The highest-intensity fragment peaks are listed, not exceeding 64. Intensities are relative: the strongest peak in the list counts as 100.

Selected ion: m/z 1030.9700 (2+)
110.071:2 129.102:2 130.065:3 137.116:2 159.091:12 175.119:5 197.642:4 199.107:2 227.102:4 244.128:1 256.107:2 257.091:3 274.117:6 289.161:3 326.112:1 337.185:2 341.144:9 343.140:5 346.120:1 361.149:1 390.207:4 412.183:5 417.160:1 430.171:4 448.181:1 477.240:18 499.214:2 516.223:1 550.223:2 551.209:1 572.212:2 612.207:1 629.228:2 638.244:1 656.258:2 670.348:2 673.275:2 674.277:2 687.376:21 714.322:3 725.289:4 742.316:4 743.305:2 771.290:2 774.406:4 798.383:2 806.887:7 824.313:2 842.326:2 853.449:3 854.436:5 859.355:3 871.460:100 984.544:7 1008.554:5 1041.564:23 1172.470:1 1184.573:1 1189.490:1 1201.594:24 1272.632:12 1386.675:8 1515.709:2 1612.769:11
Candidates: {"WSSSPENAC[Carbamidomethyl]GLPSPISTNR at M+1": 0.90}
Modifications: carbamidomethylation on C9
Molecular formula: C86H134N26O31S
Monoisotopic mass: 2058.9429 Da
Intensity explained: 86%
Bond coverage: 16 of 18
Explained peaks: {"871.460": "y8", "1201.594": "y11", "1041.564": "y10", "687.376": "y6", "477.240": "y4", "1272.632": "y12", "159.091": "immonium W", "1612.769": "y15", "341.144": "PEN internal", "1386.675": "y13", "984.544": "y9", "806.887": "y15 2+", "274.117": "b2", "854.436": "y8-NH3", "412.183": "PENA internal", "175.119": "y1", "343.140": "b3-H2O", "227.102": "PE internal", "774.406": "y7", "390.207": "y3", "430.171": "b4-H2O", "853.449": "y8-H2O", "289.161": "y2", "859.355": "b8", "842.326": "b8-NH3", "199.107": "PE-CO internal", "1515.709": "y14", "572.212": "PENAC[Carbamidomethyl] internal", "771.290": "b7-NH3", "670.348": "y6-NH3", "674.277": "b6", "256.107": "b2-H2O", "629.228": "PENAC[Carbamidomethyl]G internal", "1172.470": "b11-NH3", "361.149": "b3", "1184.573": "y11-NH3", "448.181": "b4", "1189.490": "b11"}

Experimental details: The biological material was derived from Homo sapiens. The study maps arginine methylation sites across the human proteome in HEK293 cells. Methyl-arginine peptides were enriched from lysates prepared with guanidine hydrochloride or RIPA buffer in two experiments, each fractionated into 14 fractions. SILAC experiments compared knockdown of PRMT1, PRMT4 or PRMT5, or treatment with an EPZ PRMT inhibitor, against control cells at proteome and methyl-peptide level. Conditions of this sample: strain: HEK293; material: cells; extract: total proteome; method: SILAC labelling; fraction: 12. Digested with trypsin. Method used for fragmentation: HCD.